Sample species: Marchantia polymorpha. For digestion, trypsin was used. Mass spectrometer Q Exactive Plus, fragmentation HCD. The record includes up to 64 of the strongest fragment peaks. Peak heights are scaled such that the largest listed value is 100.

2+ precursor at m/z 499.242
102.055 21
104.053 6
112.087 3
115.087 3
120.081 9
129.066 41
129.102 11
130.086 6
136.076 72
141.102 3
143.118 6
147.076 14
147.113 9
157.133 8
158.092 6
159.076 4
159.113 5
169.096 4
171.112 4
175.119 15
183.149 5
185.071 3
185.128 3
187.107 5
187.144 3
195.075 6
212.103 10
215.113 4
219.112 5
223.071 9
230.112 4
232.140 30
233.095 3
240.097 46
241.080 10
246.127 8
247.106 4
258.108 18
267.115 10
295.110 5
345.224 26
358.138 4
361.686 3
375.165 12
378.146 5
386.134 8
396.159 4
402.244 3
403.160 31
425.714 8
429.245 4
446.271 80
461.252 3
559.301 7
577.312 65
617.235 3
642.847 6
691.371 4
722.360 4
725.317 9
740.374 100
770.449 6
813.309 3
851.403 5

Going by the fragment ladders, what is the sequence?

The 2+ precursor ion, m/z 499.242, has neutral mass 996.469 Da.

Here is the y series, read from the C-terminus and starting from water plus a proton (19.018):
y1 175.119: +156.101 = R
y2 232.140: +57.021 = G
y3 345.224: +113.084 = L/I
y4 446.271: +101.047 = T
y5 577.312: +131.041 = M
y6 740.374: +163.062 = Y
Subtracting the last y ion from MH+: 257.10 = perhaps A + W, or C(+57.02) + P, or E + Q (order unknown)

Partial sequence: <257.10>YMTLGR. Each L may be isoleucine.

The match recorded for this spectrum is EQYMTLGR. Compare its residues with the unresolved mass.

- EQ: calculated 257.101, observed 257.10
The peptide's calculated mass is 996.470 Da.

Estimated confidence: 99%
Explained peaks:
a1 102.055
imm(M) 104.053
imm(R-NH3) 112.087
imm(Y) 136.076
LG-CO internal 143.118
y1-NH3 158.092
LG internal 171.112
y1 175.119
y2-NH3 215.113
a2 230.112
y2 232.140
MT internal 233.095
b2-H2O 240.097
b2-NH3 241.080
b2 258.108
YM-CO internal 267.115
YM internal 295.110
y3 345.224
y6-H2O++ 361.686
YMT-H2O internal 378.146
YMT internal 396.159
b3-H2O 403.160
y7-H2O++ 425.714
y4-NH3 429.245
y4 446.271
y5-H2O 559.301
y5 577.312
y6-H2O 722.360
y6 740.374
y7-NH3 851.403